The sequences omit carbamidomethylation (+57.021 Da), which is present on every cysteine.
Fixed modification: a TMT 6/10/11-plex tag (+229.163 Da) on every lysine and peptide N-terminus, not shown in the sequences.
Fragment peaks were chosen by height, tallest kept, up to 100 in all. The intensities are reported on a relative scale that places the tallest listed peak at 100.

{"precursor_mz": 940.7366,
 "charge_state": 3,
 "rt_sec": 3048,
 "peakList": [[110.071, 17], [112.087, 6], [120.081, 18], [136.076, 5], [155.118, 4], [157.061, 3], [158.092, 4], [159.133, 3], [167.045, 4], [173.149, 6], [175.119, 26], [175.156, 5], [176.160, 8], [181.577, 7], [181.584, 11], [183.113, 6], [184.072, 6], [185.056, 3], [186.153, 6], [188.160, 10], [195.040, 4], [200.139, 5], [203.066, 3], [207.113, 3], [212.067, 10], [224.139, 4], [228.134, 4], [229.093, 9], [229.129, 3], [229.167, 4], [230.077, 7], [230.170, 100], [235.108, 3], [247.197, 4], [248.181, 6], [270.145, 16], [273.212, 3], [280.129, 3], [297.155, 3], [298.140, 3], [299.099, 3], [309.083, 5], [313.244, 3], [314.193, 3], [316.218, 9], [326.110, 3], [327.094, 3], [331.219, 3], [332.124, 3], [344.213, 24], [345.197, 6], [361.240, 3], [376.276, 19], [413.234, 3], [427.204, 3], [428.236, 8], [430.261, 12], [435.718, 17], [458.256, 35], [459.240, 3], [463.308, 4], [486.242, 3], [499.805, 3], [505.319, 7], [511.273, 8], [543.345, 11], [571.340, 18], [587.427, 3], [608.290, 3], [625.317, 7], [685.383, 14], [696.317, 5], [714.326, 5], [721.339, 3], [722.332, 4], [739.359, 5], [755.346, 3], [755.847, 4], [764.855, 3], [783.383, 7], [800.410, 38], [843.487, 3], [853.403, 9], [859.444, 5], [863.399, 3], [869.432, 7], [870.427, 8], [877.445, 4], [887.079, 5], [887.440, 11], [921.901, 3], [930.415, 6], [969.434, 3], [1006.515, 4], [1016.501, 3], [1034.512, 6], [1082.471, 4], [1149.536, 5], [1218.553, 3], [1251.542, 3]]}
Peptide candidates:
- NNLNDSFDS[+79.9663]LNNNDNNNM[+15.9949]NRR, probability 0.99
Mass error: -0.1 ppm; Matched intensity: 50%; Cleavages seen: 10 of 20; From protein: GYF domain-containing protein (PF3D7_0604500, C6KSP3); Location: 224-244; Taxon: Plasmodium falciparum; Neutral mass: 2819.188 Da
Assignments:
112.087 → immonium R-NH3
120.081 → immonium F
158.092 → y1-NH3
175.119 → y1
230.170 → tag ion
314.193 → y2-NH3
316.218 → a1
331.219 → y2
344.213 → b1
428.236 → y3-NH3
430.261 → a2
458.256 → b2
543.345 → a3
571.340 → b3
685.383 → b4
783.383 → b5-NH3
800.410 → b5
859.444 → a6
869.432 → b6-H2O
870.427 → y7-CH4SO
887.440 → b6
1006.515 → a7
1016.501 → b7-H2O
1034.512 → b7
1149.536 → b8
1218.553 → b9-H3PO4

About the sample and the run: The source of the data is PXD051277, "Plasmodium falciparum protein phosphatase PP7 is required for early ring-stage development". Sample species: Plasmodium falciparum 3D7. The sample: strain: 3D7 DiCre PP7-HA:loxP; material: schizonts (saponin-lysed parasite pellet); medium: RPMI 1640 with Albumax II in human erythrocytes; extract: SMOAC phosphopeptide enrichment, basic reversed-phase fractionation; tmt channels: vehicle (DMSO) vs rapamycin-induced PP7 disruption, 5 each; fraction: fraction 4. Digestion enzyme: trypsin. The instrument in this experiment was Orbitrap Eclipse; ions were fragmented by HCD.